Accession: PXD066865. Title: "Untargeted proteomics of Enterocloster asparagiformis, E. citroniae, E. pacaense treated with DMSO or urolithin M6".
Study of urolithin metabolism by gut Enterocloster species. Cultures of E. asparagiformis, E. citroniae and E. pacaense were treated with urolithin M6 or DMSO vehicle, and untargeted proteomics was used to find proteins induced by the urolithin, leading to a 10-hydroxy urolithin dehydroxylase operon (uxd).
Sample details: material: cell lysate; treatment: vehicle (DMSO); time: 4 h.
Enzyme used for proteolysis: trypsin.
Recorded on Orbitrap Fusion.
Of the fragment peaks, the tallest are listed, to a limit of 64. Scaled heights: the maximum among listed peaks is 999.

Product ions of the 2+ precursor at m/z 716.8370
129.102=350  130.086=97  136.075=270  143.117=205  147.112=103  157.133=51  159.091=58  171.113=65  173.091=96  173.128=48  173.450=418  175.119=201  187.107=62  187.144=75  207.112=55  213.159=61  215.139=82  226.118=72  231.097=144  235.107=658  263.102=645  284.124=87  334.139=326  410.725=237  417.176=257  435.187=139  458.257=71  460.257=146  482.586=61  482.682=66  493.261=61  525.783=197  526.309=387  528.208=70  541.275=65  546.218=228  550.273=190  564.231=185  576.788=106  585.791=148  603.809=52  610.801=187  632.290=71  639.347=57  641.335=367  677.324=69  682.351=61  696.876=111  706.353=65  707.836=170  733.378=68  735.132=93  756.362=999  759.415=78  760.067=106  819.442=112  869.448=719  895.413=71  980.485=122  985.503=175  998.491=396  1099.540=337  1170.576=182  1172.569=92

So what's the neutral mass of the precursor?
Neutral mass: 1431.659 Da; formula: (m/z − 1.00728) × 2.

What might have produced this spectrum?
DFATEIN(+0.98)DHTIR [very high]

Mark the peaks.
175.119 (y1) | 526.309 (y4) | 641.335 (y5) | 756.362 (y6) | 869.448 (y7) | 998.491 (y8) | 1099.540 (y9) | 550.273 (y9^2) | 1170.576 (y10) | 585.791 (y10^2) | 263.102 (b2) | 334.139 (b3) | 435.187 (b4) | 564.231 (b5) | 980.485 (y8-H2O) | 576.788 (y10-H2O^2) | 417.176 (b4-H2O) | 546.218 (b5-H2O) | 235.107 (a2) | 707.836 (precursor-H2O^2) | 173.091 (internal-AT) | 187.144 (internal-TI-CO) | 215.139 (internal-TI) | 231.097 (internal-TE)

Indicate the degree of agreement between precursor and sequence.
A theoretical m/z of 716.8388 puts the error at -2.5 ppm.

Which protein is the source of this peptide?
Cell wall-binding repeat protein (CLOSTASPAR_06705, C0DBP8, [Clostridium] asparagiforme), residues 337 to 348.

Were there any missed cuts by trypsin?
It has none.

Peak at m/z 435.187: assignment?
The ion at m/z 435.187 is b4, corresponding to the first 4 residues (DFAT), charge 1+.